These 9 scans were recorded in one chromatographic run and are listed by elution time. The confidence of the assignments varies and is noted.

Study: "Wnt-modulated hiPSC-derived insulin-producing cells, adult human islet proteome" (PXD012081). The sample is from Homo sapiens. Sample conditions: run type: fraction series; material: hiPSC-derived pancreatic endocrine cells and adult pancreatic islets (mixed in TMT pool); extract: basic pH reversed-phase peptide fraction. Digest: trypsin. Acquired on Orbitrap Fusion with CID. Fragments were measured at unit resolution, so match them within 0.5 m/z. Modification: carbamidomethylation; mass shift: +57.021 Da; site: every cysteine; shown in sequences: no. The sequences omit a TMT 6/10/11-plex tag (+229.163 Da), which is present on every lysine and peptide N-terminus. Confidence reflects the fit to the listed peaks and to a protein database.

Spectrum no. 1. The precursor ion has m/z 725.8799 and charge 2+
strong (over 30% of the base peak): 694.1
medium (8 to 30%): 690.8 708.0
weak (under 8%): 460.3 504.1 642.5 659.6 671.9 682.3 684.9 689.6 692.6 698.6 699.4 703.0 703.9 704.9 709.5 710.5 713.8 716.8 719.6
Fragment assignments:
precursor-H2O++ 716.8
Suggested sequence: ETAQAM[+15.9949]AQLSR
Match probability: 60%
Other candidates: none of these (confidence 40%)

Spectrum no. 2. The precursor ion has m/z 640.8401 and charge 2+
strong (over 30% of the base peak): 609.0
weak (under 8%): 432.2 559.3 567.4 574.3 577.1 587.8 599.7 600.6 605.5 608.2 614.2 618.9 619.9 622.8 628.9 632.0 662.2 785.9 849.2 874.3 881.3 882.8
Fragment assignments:
precursor-H2O++ 632.0
Suggested sequence: LM[+15.9949]ETEISGR
Match probability: 90%
Other candidates: none in contention
Modified residues: oxidation on M2
Chemical formula: C50[13C]4H94N13[15N]O19S
Calculated monoisotopic mass: 1279.6645 Da
Bonds covered: 0 of 8

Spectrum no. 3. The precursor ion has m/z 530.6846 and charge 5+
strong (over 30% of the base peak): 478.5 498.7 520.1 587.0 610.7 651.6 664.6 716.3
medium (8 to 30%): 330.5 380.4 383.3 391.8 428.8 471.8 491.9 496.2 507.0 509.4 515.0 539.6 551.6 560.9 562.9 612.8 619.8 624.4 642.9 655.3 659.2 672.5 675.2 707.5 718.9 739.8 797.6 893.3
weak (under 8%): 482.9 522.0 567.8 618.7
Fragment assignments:
y3 +AHR 383.3
y4 +I 496.2
y5 +Y 659.2
y7 +PH 893.3
y8++ +A 482.9
y9++ +H 551.6
y10++ +A 587.0
y11++ +E 651.6
y12++ +E 716.3
y13++ +Y 797.6
b3++ +GDK 380.4
b5++ +PV 478.5
b7++ +TY 610.7
b9++ +EE 739.8
b13+++ 618.7
b14+++ +H 664.6
b15+++ +Y 718.9
Suggested sequence: GDKPVTYEEAHAPHYIAHR
Match probability: 99%
Other candidates: none in contention
Modified residues: only the fixed ones
Chemical formula: C114[13C]8H183N31[15N]2O33
Calculated monoisotopic mass: 2648.3865 Da
Bonds covered: 13 of 18

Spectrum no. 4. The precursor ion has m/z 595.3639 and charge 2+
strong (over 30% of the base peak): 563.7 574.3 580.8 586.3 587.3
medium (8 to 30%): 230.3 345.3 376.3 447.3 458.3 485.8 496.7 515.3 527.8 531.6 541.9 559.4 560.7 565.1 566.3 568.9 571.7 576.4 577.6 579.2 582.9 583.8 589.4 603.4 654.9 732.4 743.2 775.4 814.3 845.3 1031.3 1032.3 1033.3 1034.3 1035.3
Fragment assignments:
y1 +K 376.3
y2 +A 447.3
y3 +E 576.4
y5 +GV 732.4
y6 +L 845.3
b1 +D 345.3
b2 +L 458.3
b3 +G 515.3
b5 +VE 743.2
b6 +A 814.3
y3-NH3 559.4
precursor-H2O++ 586.3
Suggested sequence: DLGVEAK
Match probability: 98%
Other candidates: none in contention
Modified residues: only the fixed ones
Chemical formula: C47[13C]8H94N10[15N]2O16
Calculated monoisotopic mass: 1188.7120 Da
Bonds covered: 6 of 6

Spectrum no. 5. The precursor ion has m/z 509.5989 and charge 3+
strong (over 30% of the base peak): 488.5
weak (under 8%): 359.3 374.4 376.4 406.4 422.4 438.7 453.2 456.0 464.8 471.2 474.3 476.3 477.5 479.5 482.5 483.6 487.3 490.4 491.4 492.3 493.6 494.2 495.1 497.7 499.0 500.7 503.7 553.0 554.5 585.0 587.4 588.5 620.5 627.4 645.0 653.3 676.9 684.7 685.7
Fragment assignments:
y3 +ALR 359.3
y4 +D 474.3
b8++ 620.5
b9++ +L 676.9
Suggested sequence: M[+15.9949]YRDELDALR
Match probability: 90%
Other candidates: none in contention
Modified residues: oxidation on M1
Chemical formula: C62[13C]4H108N17[15N]O21S
Calculated monoisotopic mass: 1525.7762 Da
Bonds covered: 4 of 9

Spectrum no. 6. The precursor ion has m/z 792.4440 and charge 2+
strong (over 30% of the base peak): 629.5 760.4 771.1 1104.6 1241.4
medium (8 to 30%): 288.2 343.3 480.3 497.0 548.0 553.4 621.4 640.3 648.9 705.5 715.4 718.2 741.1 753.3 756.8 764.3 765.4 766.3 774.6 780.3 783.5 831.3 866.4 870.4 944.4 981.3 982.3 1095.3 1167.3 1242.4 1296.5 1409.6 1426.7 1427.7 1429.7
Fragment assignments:
y2 +LR 288.2
y6 718.2
y7 +L 831.3
y8 +L 944.4
y9 +C 1104.6
y10 +H 1241.4
y10++ 621.4
b1 +L 343.3
b2 +H 480.3
b3 +C 640.3
b4 +L 753.3
b5 +L 866.4
b8 +TAE 1167.3
b9 +E 1296.5
b9++ 648.9
b10 +L 1409.6
b10++ 705.5
precursor-H2O++ 783.5
y10 isotope 1242.4
Suggested sequence: LHCLLTAEELR
Match probability: 99%
Other candidates: none in contention
Modified residues: only the fixed ones
Chemical formula: C66[13C]4H119N18[15N]O20S
Calculated monoisotopic mass: 1582.8704 Da
Bonds covered: 8 of 10

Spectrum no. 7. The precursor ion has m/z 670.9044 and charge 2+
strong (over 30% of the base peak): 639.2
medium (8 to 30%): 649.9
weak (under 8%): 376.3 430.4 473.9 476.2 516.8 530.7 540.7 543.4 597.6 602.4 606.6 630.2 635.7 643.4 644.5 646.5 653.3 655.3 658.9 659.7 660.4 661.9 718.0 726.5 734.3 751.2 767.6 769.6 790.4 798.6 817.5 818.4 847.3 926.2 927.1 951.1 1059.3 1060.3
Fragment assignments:
y1 +K 376.3
y4 +QFM[+15.9949] 798.6
b3 +SLI 543.4
b5 +QF 818.4
precursor-H2O++ 661.9
Suggested sequence: SLIQFM[+15.9949]K
Match probability: 90%
Other candidates: none in contention
Modified residues: oxidation on M6
Chemical formula: C56[13C]8H107N11[15N]2O15S
Calculated monoisotopic mass: 1339.7939 Da
Bonds covered: 3 of 6

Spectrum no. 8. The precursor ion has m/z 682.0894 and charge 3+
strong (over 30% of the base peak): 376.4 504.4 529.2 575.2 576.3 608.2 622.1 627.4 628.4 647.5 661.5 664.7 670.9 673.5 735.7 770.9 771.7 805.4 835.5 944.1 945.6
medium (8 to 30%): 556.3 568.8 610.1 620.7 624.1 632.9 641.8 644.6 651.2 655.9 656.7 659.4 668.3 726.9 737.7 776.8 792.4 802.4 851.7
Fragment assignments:
y1 +K 376.4
y2 +Q 504.4
y3 +A 575.2
y5 +NL 802.4
y11++ 851.7
b6++ 529.2
b7++ +W 622.1
b9++ +NL 735.7
b10++ +A 770.9
b11++ +Q 835.5
y3 isotope 576.3
Suggested sequence: IKPTSAWNLAQK
Match probability: 99%
Other candidates: none in contention
Modified residues: only the fixed ones
Chemical formula: C86[13C]12H161N20[15N]3O23
Calculated monoisotopic mass: 2043.2449 Da
Bonds covered: 6 of 11

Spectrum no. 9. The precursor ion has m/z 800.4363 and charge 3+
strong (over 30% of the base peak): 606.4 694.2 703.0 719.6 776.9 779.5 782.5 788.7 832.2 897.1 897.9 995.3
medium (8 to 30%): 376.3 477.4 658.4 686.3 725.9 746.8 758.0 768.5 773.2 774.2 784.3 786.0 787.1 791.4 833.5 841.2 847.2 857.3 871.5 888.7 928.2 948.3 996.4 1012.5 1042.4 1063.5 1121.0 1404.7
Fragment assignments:
y1 +K 376.3
y2 +T 477.4
y3 +E 606.4
y4 +I 719.6
y11 1404.7
y11++ 703.0
y12++ +Y 784.3
y15++ +SSL 928.2
b13++ 776.9
b15++ +QI 897.9
b15-H2O++ 888.7
y13++ or b14++ 841.2
b17++ or y17++ 1012.5
Suggested sequence: FPASSLYPSGSQTQIETK
Match probability: 99%
Other candidates: none in contention
Modified residues: only the fixed ones
Chemical formula: C102[13C]8H173N23[15N]2O34
Calculated monoisotopic mass: 2398.2786 Da
Bonds covered: 8 of 17